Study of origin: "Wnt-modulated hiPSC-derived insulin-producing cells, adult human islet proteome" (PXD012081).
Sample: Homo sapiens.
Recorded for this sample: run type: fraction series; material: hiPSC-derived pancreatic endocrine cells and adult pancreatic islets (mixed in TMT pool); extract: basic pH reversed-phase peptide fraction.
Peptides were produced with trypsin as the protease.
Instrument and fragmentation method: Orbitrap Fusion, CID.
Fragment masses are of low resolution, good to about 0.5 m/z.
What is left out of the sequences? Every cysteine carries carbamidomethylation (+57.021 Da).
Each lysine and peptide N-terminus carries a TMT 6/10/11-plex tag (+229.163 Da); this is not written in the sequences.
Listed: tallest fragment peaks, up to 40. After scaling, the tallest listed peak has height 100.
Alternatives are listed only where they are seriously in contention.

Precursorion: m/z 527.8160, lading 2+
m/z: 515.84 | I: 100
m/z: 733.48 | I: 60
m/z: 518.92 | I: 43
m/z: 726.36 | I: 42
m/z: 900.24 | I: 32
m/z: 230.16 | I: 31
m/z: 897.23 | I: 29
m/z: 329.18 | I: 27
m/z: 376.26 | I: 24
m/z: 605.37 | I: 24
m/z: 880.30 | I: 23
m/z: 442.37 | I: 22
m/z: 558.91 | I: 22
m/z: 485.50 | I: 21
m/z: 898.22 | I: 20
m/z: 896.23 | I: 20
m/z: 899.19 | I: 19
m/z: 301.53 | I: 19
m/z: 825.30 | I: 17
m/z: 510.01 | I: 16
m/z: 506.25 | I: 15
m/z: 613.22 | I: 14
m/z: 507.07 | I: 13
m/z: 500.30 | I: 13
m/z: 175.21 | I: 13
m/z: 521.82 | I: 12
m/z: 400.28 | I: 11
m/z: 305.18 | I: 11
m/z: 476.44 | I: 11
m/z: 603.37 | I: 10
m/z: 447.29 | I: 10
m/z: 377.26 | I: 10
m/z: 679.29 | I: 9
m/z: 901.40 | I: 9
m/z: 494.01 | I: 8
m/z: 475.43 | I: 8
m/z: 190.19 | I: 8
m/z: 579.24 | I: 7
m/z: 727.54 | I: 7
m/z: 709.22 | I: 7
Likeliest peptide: VLHVDSR [0.95]
Modified residues: only the fixed ones; Monoisotopic mass: 1053.6134 Da; Precursor error: +3.9 ppm; Backbone bonds with an ion: 4 of 6; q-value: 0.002; Taxon: Homo sapiens; Precursor neutral mass: 1053.617 Da; Residues the ladder does not order: V4-S6
Assignments: y1 = 175.21, b1 = 329.18, b2 = 442.37, y4 = 476.44, prec-H2O^2 = 518.92, b3 = 579.24, y5 = 613.22, y6-NH3 = 709.22, y6 = 726.36, y6 iso1 = 727.54, b6 = 880.30